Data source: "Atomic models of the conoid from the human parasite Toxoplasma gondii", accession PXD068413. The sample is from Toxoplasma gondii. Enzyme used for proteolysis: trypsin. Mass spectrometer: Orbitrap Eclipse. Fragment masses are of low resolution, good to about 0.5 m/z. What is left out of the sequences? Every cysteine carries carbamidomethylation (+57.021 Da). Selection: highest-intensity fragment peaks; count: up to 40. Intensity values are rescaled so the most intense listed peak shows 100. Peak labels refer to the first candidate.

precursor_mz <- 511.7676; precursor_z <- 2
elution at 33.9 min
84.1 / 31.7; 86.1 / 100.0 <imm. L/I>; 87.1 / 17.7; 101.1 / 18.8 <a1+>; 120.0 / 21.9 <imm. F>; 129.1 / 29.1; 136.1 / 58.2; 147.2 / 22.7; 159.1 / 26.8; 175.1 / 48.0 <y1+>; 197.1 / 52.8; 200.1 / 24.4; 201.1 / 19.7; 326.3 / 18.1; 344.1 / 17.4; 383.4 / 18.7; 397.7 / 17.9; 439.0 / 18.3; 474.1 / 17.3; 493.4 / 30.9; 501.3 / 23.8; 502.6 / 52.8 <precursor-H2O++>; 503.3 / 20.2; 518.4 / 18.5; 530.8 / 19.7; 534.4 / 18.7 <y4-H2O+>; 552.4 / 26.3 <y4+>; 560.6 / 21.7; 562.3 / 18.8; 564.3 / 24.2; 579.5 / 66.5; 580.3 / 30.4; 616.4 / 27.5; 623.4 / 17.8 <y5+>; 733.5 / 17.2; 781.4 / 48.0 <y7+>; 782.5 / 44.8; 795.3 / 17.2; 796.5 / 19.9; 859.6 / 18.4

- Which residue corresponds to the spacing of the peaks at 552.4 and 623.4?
  A gap of 71.0 fits alanine (A), residue mass 71.0.

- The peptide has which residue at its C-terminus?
  R, arginine.

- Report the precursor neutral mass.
  1021.521 Da = 2 × (m/z − 1.00728).

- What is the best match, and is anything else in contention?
  QLSAAEFTR (98%)

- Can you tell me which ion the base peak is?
  mz=86.1; ion=imm. L/I; description=the immonium ion of leucine or isoleucine

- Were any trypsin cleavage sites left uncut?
  It has none.

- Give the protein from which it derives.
  Uncharacterized protein (TGME49_266435, S8G7E2), residues 1018 to 1026.